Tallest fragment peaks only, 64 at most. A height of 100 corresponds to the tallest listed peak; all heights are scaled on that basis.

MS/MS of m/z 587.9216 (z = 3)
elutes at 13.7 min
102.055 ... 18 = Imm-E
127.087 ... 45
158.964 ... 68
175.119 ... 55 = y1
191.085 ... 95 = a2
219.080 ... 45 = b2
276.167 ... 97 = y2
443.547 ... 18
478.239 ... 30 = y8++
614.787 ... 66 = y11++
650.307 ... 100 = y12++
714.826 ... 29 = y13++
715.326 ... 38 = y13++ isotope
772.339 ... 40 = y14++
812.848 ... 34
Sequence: M[Oxidation]ADEAGSEAHREGETR
Match confidence: 0.90
Modifications: oxidation on M1
Theoretical neutral mass: 1760.7384 Da
From protein: Fibrinogen alpha chain (Fga, E9PV24)

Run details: Material from Mus musculus was analysed. The sample: material: plantaris tendon; genotype: wild type; treatment: mechanical overload; time: 14 days overload; extract: 4 M guanidine-HCl soluble fraction. The digesting enzyme was trypsin. Instrument of acquisition: Q Exactive.